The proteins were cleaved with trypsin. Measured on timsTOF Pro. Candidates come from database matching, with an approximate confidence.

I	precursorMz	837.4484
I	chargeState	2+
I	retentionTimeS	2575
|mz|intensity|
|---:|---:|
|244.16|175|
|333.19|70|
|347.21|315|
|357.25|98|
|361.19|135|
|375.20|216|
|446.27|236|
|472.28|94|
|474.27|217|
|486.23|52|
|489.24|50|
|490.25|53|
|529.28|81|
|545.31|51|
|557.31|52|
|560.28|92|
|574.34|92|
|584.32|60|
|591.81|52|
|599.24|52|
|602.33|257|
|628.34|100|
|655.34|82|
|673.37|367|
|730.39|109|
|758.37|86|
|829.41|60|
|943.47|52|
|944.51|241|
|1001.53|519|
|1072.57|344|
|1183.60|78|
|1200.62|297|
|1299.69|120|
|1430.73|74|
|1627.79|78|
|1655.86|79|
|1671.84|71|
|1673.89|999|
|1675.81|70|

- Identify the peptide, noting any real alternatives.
  LGGFVQAGPDFIDIPK
Match confidence: 0.99

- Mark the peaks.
  precursor = 1673.89 | y9 = 1001.53 | b7 = 673.37 | y10 = 1072.57 | a4 = 347.21 | y11 = 1200.62 | b6 = 602.33 | y8 = 944.51 | a5 = 446.27 | b5 = 474.27 | b4 = 375.20 | y2 = 244.16 | int. GGFV = 361.19 | y12 = 1299.69 | b8 = 730.39 | y3 = 357.25 | y4 = 472.28 | a6 = 574.34 | y11-NH3 = 1183.60 | b14 = 1430.73 | b6-H2O = 584.32 | y11-H2O^2+ = 591.81

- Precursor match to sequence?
  Taking 837.4485 as the calculated m/z, the error equals -0.1 ppm.

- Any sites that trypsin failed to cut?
  No.